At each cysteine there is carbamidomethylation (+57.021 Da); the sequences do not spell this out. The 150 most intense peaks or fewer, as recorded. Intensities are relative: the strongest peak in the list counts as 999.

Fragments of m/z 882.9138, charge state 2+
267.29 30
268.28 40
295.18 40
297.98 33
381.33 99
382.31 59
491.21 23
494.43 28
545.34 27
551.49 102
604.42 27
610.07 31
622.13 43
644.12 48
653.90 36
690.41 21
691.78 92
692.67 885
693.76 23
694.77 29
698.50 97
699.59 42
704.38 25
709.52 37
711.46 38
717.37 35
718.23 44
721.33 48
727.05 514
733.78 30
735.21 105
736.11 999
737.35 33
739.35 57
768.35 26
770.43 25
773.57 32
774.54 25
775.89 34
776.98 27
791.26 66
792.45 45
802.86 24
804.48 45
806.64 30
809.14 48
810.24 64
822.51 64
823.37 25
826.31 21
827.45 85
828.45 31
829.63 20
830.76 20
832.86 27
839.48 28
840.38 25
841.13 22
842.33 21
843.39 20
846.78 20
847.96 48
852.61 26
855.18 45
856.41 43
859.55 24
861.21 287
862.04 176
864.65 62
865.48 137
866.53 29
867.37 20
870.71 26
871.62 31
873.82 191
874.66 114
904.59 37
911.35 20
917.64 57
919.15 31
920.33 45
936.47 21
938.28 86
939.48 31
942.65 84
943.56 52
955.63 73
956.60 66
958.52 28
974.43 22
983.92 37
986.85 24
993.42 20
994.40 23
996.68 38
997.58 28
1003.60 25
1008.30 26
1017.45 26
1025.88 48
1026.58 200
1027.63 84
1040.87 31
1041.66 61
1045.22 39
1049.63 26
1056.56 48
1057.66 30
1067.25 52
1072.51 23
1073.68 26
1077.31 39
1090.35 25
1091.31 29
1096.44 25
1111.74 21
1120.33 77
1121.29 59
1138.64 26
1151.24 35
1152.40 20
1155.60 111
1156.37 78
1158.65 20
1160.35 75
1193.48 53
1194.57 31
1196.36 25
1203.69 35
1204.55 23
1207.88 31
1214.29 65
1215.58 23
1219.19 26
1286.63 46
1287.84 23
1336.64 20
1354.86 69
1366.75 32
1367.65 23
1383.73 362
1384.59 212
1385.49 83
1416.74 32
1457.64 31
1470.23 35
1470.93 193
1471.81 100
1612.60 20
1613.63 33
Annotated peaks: 736.11 (y13²⁺) | 692.67 (y12²⁺) | 727.05 (y13-H2O²⁺) | 1383.73 (y12) | 1026.58 (y9) | 1470.93 (y13) | 873.82 (parent-H2O²⁺) | 1155.60 (y10) | 551.49 (y5) | 1471.81 (y13+i) | 381.33 (y3) | 698.50 (y6) | 938.28 (b8) | 827.45 (y7) | 1027.63 (y9+i) | 955.63 (y8) | 739.35 (b6) | 721.33 (b6-H2O) | 1286.63 (y11) | 699.59 (y6+i) | 268.28 (y2) | 295.18 (b2) | 828.45 (y7+i) | 494.43 (y4) | 1138.64 (y10-NH3)
Ranked matches: {"YMSPMEAQEFGILDK[Label:13C(6)]": "99%"}
Elemental formula: C72[13C]6H119N17O25S2; Calculated mass: 1763.8206 Da; Precursor error: -4.3 ppm; Explained intensity: 46%; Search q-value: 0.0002; Precursor neutral mass: 1763.813 Da

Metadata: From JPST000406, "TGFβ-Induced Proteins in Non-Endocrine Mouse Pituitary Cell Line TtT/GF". Source organism: Mus musculus. The sample: strain: TtT/GF; material: cultured cells; silac mix: vehicle (light) and TGFβ (heavy); fraction: fraction 3. The sample was digested using trypsin. The spectra were recorded on LTQ Orbitrap. Fragment m/z values are accurate only to about 0.5.